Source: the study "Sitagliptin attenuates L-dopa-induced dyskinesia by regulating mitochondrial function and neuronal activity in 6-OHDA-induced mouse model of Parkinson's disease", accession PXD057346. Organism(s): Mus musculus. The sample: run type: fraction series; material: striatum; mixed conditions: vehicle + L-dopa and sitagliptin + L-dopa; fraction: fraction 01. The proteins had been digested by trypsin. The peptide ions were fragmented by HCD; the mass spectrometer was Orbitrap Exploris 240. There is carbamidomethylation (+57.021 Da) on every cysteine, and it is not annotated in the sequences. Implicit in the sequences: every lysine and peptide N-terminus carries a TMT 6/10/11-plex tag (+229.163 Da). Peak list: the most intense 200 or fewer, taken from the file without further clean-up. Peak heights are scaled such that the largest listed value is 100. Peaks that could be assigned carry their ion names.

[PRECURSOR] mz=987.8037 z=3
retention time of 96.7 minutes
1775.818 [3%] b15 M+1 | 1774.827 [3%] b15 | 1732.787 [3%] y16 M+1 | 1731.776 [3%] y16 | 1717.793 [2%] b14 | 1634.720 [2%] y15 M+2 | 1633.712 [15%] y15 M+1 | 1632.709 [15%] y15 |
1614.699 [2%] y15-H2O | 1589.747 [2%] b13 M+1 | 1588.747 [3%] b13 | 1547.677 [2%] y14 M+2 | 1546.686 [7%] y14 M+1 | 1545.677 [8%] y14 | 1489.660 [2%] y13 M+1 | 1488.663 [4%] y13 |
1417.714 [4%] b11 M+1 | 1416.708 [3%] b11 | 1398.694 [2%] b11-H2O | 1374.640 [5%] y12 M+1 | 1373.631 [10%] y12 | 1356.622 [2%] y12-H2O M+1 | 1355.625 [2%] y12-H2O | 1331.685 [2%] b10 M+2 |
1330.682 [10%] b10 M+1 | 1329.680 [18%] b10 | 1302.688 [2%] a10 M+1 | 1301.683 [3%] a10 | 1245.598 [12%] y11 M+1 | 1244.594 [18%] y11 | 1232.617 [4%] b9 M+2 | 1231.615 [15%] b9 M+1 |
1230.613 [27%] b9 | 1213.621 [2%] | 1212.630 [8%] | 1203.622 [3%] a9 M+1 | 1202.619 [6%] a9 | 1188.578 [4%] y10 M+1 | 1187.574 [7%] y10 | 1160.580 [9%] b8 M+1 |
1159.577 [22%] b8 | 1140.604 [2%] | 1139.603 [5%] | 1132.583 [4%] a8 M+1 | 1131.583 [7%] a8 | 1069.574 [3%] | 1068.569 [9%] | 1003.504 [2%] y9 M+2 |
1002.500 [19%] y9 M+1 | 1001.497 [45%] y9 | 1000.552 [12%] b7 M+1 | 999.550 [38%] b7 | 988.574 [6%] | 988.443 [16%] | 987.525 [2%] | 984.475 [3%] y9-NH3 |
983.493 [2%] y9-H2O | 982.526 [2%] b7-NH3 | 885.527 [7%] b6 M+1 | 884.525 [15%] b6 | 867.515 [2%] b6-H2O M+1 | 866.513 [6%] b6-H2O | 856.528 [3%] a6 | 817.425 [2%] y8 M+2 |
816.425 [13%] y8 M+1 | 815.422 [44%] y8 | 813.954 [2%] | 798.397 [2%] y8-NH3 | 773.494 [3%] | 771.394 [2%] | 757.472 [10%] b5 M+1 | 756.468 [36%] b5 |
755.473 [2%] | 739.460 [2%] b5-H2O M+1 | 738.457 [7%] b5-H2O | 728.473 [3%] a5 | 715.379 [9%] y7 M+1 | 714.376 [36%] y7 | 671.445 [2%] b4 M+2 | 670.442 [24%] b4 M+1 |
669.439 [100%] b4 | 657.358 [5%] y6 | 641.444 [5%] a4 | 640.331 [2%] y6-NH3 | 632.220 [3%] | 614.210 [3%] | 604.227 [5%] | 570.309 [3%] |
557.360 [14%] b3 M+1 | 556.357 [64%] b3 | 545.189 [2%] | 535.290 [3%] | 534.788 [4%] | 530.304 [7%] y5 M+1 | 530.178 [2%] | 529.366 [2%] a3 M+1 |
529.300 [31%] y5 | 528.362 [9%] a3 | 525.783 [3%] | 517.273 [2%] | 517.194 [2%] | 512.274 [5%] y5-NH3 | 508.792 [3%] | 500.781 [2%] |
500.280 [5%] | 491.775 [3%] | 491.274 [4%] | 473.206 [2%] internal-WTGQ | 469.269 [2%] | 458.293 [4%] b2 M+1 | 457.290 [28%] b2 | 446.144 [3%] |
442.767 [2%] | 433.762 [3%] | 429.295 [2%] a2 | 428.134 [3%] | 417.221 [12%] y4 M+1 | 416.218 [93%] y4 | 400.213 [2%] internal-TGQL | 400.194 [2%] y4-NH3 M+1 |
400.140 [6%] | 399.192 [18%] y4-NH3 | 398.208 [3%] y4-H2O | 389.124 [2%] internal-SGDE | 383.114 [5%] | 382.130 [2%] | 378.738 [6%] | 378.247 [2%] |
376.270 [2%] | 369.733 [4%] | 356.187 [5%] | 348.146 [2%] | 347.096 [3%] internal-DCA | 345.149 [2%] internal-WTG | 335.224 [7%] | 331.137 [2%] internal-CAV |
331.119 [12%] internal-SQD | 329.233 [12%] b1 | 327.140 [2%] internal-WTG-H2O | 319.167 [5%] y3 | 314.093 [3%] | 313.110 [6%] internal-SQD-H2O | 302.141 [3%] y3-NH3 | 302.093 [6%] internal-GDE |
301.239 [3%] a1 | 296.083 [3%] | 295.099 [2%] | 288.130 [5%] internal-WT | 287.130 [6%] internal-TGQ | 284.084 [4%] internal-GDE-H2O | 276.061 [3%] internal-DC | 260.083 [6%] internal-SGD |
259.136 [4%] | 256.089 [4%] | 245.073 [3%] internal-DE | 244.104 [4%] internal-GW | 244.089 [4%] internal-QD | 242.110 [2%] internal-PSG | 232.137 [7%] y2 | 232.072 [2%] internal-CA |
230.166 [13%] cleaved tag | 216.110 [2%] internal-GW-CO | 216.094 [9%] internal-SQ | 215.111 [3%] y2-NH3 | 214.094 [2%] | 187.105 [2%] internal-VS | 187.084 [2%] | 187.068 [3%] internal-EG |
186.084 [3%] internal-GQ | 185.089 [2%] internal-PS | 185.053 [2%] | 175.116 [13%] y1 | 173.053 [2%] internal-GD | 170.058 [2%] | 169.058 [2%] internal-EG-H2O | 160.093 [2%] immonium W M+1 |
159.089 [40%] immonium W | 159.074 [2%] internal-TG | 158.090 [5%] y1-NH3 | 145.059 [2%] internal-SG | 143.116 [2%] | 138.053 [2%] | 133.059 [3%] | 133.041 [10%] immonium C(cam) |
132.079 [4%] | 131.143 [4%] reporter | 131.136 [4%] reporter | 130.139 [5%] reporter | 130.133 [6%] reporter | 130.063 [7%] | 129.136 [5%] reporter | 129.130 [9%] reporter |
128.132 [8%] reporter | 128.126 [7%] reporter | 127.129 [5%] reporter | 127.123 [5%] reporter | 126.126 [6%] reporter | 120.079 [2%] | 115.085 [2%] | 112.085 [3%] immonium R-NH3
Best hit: VQVLSQDCAVSGDEGWWTGQLPSGR
How sure: 99%
Mods: only the fixed ones | Formula: C125[13C]4H198N35[15N]O42S | Calculated monoisotopic mass: 2960.4290 Da | Cleavages seen: 24 of 24 | Protein match: Mitogen-activated protein kinase kinase kinase 10 (Map3k10, Q66L42) | Taxon: Mus musculus | Precursor neutral mass: 2960.389 Da